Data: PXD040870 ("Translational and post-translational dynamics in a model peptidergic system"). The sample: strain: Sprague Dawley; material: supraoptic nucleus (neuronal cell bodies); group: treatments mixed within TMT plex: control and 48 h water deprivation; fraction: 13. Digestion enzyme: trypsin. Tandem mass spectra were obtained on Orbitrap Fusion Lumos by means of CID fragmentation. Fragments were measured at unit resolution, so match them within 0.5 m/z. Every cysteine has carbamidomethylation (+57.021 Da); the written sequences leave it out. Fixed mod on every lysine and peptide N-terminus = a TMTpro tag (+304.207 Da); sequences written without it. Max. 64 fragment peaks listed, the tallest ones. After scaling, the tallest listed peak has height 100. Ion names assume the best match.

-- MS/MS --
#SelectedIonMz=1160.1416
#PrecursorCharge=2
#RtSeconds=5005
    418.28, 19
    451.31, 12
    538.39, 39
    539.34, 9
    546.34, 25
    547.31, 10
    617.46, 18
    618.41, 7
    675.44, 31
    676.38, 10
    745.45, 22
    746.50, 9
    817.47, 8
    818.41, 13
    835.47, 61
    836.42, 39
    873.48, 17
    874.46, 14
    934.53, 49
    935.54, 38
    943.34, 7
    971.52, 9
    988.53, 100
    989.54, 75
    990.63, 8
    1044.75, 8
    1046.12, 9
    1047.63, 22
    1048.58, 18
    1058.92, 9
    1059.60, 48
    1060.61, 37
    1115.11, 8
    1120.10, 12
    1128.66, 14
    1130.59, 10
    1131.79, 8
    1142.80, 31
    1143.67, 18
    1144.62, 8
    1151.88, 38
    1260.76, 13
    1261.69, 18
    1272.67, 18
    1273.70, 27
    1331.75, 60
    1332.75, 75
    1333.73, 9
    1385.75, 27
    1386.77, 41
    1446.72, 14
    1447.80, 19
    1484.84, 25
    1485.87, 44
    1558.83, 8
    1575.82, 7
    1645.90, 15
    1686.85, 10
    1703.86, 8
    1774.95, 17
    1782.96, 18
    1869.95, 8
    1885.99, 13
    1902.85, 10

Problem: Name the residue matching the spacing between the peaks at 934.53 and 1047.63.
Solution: The difference is 113.10, which corresponds to leucine or isoleucine (L/I), residue mass 113.08.

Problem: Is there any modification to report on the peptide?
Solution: The answer is no.

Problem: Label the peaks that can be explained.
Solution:
418.28: b1
451.31: y1
538.39: y2
539.34: y2 isotope
546.34: b2
547.31: b2 isotope
617.46: b3
618.41: b3 isotope
675.44: y3
676.38: y3 isotope
745.45: b4
746.50: b4 isotope
817.47: y4-H2O
818.41: y4-NH3
835.47: y4
836.42: y4 isotope
873.48: b5
934.53: y5
971.52: b6-NH3
988.53: b6
989.54: b6 isotope
1047.63: y6
1048.58: y6 isotope
1059.60: b7
1060.61: b7 isotope
1260.76: y8
1272.67: b9
1331.75: y9
1385.75: b10
1446.72: y10
1484.84: b11

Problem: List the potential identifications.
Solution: LQAQQDAVNIVCHSK (99%)